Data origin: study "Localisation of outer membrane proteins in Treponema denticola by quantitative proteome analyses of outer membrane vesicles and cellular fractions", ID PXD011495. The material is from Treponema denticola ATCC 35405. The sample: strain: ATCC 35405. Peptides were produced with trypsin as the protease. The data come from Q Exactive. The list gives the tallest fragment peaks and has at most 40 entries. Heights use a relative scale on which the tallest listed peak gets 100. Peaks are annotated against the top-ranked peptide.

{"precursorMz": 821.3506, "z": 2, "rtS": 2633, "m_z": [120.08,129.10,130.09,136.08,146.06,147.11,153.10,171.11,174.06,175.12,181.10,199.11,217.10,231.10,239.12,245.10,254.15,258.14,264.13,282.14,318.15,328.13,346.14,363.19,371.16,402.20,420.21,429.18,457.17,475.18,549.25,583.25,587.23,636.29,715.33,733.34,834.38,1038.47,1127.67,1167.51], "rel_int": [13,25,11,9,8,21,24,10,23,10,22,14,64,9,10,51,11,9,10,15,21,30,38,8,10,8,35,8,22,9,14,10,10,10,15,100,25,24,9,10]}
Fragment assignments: 147.11 y1 +K; 363.19 y3 +SE; 420.21 y4 +G; 549.25 y5 +E; 636.29 y6 +S; 733.34 y7 +P; 834.38 y8 +T; 1038.47 y10 +GF; 1167.51 y11 +E; 174.06 b1 +[+26.0157]-M[+15.9949]; 245.10 b2 +A; 346.14 b3 +T; 475.18 b4 +E; 129.10 y1-H2O; 130.09 y1-NH3; 258.14 y2-H2O; 402.20 y4-H2O; 715.33 y7-H2O; 181.10 b2-CH4SO; 282.14 b3-CH4SO; 328.13 b3-H2O; 457.17 b4-H2O; 146.06 a1; 217.10 a2; 318.15 a3; 171.11 internal TP-CO; 199.11 internal TP; 231.10 internal TE; 371.16 internal PSEG; 587.23 internal PSEGSE; 120.08 Imm-F
Candidates, best first: {"[+26.0157]-M[+15.9949]ATEEGFTPSEGSEK": "probable, 90%"}
Mods: an acetaldehyde adduct on the N-terminus and oxidation on M1
Theoretical neutral mass: 1640.6876 Da
Bond coverage: 12 of 14
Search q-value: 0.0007
Order not fixed by the main ion series: G6-F7, S13-E14